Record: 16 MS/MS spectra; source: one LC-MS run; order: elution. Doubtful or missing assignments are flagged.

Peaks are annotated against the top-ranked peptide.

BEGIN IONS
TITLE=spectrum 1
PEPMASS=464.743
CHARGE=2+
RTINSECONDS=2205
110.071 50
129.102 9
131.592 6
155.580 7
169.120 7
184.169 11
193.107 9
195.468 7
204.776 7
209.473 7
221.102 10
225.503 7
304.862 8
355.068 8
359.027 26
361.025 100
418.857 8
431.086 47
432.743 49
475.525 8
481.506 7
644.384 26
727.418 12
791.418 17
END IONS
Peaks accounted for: -
ID: not identified

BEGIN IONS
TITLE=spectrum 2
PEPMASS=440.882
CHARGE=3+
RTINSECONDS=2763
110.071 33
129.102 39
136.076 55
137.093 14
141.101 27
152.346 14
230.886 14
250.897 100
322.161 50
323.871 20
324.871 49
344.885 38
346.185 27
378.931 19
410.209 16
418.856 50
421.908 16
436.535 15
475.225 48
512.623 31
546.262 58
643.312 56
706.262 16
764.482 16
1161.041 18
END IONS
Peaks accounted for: 136.076 = Imm-Y; 322.161 = y6++; 346.185 = y3; 475.225 = y4; 546.262 = y5; 643.312 = y6
ID: NSK(+114.04)YAPAEGNR
How sure: probable, 90%
Modifications: a diglycine remnant of ubiquitin on K3 | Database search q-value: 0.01

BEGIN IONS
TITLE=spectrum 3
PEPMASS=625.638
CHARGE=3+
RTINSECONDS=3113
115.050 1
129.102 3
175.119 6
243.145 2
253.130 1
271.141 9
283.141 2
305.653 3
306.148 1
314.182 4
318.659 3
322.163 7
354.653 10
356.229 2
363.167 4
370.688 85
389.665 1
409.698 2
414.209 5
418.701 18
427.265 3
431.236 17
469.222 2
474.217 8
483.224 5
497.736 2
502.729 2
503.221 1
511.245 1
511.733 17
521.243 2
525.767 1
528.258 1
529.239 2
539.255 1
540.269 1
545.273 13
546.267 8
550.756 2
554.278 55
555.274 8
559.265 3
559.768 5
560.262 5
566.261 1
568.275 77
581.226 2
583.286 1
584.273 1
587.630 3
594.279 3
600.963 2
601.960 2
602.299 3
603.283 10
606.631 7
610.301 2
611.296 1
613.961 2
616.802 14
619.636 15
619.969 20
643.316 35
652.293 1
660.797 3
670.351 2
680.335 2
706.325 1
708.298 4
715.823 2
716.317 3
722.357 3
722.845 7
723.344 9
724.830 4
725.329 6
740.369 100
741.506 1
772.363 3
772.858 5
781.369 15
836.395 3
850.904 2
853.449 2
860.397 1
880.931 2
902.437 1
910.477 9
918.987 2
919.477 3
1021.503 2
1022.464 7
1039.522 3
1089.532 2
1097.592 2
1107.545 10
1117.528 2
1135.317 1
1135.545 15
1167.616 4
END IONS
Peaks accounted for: -
ID: none found

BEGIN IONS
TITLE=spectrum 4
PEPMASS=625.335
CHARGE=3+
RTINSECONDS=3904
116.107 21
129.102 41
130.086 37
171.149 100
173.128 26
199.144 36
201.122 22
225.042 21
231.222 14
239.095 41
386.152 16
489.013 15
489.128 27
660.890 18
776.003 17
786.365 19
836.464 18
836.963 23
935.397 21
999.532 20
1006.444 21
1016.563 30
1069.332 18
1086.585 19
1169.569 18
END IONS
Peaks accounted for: -
ID: no confident match

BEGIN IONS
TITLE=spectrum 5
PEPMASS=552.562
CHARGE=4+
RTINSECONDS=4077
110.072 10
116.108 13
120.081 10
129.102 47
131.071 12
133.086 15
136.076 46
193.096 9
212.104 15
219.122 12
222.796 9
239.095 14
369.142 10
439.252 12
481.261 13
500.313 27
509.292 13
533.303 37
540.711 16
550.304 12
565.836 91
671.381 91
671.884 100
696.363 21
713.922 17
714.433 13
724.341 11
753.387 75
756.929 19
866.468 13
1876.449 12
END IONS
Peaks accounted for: 110.072 = Imm-H; 120.081 = Imm-F; 509.292 = y4-NH3; 533.303 = b9++; 671.381 = y11++; 671.884 = y11++ M+1; 866.468 = b7
ID: KIRMEAHAKFAVLWHLTR
How sure: uncertain, 45%

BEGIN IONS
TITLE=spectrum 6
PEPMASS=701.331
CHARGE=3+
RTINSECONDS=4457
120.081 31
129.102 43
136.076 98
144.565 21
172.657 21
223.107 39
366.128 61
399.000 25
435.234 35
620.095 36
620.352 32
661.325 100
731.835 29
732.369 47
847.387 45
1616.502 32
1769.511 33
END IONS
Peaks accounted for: 136.076 = Imm-Y; 223.107 = a2; 366.128 = b3; 435.234 = y3; 661.325 = y5; 732.369 = y6; 847.387 = y7
ID: YSDYIK(+114.04)GSNLDAPEPYR
How sure: probable, 90%
Modifications: a diglycine remnant of ubiquitin on K6 | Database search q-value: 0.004

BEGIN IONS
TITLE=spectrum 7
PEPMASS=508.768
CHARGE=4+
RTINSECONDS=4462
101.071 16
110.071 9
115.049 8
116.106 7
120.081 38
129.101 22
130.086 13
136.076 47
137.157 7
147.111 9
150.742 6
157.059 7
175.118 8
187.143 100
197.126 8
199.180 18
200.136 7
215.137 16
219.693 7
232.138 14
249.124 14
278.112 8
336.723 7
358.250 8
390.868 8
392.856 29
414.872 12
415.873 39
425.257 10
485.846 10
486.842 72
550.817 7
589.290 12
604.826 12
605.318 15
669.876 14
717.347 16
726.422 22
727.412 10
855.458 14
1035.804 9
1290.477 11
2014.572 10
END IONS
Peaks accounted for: -
ID: no reliable match

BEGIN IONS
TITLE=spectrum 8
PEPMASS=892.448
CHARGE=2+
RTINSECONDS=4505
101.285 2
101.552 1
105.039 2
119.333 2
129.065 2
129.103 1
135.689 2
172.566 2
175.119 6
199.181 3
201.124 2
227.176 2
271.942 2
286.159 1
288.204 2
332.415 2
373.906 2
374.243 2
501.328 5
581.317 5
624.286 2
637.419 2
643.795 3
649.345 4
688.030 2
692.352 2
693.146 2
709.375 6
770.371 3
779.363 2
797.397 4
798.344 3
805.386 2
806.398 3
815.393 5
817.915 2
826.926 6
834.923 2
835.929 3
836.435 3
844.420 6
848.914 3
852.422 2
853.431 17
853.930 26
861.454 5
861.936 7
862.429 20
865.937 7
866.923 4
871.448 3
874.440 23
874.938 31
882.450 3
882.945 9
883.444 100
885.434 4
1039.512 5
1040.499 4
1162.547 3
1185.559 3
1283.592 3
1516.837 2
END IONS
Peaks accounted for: -
ID: unknown

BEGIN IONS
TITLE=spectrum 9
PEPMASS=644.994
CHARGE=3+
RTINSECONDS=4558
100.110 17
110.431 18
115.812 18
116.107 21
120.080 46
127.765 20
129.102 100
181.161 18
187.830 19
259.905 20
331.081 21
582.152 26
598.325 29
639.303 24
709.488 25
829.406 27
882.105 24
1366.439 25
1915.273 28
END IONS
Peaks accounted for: -
ID: unassigned

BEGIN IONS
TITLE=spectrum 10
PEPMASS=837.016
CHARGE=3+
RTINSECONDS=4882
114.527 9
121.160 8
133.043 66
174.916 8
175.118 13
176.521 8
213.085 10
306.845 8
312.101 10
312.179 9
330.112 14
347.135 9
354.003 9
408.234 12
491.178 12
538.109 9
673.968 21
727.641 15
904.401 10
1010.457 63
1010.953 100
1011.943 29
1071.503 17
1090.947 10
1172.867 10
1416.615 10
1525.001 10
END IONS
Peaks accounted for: -
ID: unknown

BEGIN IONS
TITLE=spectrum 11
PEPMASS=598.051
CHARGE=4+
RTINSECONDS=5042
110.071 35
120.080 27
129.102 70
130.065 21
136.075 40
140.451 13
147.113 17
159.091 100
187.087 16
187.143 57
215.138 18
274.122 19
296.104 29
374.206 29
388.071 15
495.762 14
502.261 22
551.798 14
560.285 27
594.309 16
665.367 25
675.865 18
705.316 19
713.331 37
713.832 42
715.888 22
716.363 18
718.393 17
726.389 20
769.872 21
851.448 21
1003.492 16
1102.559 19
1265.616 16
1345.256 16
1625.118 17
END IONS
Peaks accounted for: 110.071 = Imm-H; 129.102 = y1-H2O; 136.075 = Imm-Y; 147.113 = y1; 159.091 = Imm-W; 374.206 = internal PYL; 560.285 = internal PYLW; 665.367 = b5; 713.331 = y11++; 713.832 = y11++ M+1; 769.872 = y12++; 851.448 = b6; 1102.559 = y9; 1265.616 = y10
ID: KYPYLWLC(+57.02)YNGEIYNHKK
How sure: probable, 90%
Modifications: carbamidomethylation on C8 | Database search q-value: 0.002

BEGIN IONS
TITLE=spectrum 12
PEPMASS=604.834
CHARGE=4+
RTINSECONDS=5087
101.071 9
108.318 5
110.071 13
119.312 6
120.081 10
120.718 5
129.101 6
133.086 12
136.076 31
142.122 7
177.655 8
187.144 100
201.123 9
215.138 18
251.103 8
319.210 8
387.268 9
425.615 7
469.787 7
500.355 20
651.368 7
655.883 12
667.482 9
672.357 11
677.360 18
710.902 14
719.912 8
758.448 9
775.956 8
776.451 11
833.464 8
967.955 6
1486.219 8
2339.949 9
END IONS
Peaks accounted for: -
ID: unidentified

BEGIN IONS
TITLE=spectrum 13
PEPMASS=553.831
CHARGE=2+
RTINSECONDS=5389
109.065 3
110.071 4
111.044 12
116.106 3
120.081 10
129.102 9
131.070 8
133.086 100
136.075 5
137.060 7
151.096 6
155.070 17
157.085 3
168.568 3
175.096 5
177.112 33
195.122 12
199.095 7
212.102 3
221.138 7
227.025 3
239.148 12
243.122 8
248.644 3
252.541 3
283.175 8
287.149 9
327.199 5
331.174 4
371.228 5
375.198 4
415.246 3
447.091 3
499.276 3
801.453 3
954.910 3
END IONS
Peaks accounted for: -
ID: no peptide assigned

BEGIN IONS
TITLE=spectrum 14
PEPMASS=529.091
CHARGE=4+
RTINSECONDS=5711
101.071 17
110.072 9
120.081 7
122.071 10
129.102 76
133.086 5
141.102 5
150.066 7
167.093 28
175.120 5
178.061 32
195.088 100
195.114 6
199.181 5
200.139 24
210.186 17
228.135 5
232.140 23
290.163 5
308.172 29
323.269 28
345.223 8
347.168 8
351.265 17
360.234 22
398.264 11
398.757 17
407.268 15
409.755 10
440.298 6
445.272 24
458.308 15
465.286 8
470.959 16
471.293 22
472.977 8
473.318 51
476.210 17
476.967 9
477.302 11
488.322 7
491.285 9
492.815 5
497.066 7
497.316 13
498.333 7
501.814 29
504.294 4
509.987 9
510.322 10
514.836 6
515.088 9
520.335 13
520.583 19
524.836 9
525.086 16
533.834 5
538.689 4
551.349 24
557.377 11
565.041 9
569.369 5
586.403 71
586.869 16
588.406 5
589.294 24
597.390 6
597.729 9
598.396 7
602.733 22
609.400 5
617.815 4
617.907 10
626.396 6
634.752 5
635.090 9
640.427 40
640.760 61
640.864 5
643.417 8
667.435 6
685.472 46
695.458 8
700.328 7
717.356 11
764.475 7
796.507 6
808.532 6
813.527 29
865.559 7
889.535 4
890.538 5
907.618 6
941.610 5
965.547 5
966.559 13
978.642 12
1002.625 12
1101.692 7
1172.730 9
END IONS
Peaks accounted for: 101.071 = Imm-Q; 110.072 = Imm-H; 129.102 = y1-H2O; 167.093 = a2; 195.088 = b2; 200.139 = internal AK; 228.135 = internal QV; 290.163 = b3-H2O; 308.172 = b3; 360.234 = y3; 398.757 = y7-NH3++; 407.268 = y7++; 409.755 = b8++; 440.298 = internal LLGR; 445.272 = b9++; 473.318 = y4; 476.967 = b14+++; 477.302 = b14+++ M+1; 492.815 = b10-H2O++; 501.814 = b10++; 509.987 = b15+++; 510.322 = b15+++ M+1; 514.836 = y19++++; 515.088 = y19++++ M+1; 524.836 = prec-NH3++++; 525.086 = prec-NH3++++ M+1; 551.349 = b11++; 565.041 = y16+++; 569.369 = y5-NH3; 586.403 = y5; 586.869 = b12++; 602.733 = y17+++; 640.427 = y18+++; 640.760 = y18+++ M+1; 685.472 = y6; 764.475 = b15++; 796.507 = y7-NH3; 813.527 = y7; 889.535 = b9; 1002.625 = b10; 1101.692 = b11; 1172.730 = b12
ID: GHLLGRLAAIVAKQVLLGRK
How sure: secure, 99%
Modifications: none | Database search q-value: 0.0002

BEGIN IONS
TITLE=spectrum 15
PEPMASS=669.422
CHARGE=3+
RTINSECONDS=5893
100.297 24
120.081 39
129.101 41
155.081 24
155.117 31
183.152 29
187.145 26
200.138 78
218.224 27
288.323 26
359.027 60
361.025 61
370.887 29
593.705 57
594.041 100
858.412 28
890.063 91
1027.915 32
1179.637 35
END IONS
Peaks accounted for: -
ID: none found

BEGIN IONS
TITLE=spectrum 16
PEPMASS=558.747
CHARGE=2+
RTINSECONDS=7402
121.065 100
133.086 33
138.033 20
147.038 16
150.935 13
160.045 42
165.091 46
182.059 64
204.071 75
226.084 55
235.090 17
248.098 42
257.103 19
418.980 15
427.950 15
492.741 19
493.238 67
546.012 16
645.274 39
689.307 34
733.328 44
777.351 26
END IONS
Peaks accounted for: -
ID: unassigned

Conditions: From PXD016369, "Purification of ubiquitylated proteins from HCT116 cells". The origin of the sample is Homo sapiens. Urea lysis with bortezomib; ubiquitylated proteins captured with biotinylated TR-TUBE and streptavidin beads, trypsin digestion, K-ε-GG antibody enrichment of di-Gly peptides, SDB/GC desalting; label-free LC-MS/MS on Q Exactive. The sample: strain: HCT116; material: cells; health: colon carcinoma; treatment: untreated; dose: 0 M; time: 0 min; extract: di-Gly peptide enrichment of TUBE-captured ubiquitylated proteins. Proteolysis was carried out with trypsin. Which instrument? Q Exactive.